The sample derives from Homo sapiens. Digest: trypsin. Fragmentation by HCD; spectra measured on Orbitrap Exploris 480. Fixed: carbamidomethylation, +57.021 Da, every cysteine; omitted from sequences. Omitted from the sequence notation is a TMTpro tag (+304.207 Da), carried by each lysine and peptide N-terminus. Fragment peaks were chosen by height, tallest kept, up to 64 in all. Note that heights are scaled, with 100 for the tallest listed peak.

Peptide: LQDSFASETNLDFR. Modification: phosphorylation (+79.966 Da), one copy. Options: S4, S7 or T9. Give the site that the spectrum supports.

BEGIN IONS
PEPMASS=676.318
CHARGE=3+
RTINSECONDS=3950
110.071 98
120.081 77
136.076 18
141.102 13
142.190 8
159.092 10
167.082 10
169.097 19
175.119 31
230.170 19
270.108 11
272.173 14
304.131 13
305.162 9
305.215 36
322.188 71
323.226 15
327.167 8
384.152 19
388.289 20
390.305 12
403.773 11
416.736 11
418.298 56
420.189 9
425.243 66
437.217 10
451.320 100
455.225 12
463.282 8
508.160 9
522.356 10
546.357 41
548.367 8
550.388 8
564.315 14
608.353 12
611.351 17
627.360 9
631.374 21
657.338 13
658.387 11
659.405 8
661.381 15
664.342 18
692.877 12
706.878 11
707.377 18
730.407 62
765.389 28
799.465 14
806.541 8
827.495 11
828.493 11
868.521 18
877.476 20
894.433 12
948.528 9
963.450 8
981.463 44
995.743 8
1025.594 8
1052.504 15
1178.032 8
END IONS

LQDS(ph)FASETNLDFR, modified at S4. With the modification on S4 there is a fit to y8 at 981.463 and y9 at 1052.504; with it on S7 there is not. With the modification on S4 there is a fit to y6 at 765.389, y8 at 981.463 and y9 at 1052.504; with it on T9 there is not.

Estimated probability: 99%
Peaks accounted for: 175.119 = y1, 322.188 = y2, 437.217 = y3, 664.342 = y5, 765.389 = y6, 894.433 = y7, 981.463 = y8, 1052.504 = y9, 418.298 = b1, 546.357 = b2, 661.381 = b3, 305.162 = y2-NH3, 420.189 = y3-NH3, 963.450 = y8-H2O, 730.407 = b4-H3PO4, 877.476 = b5-H3PO4, 390.305 = a1, 120.081 = imm(F), 305.215 = intact tag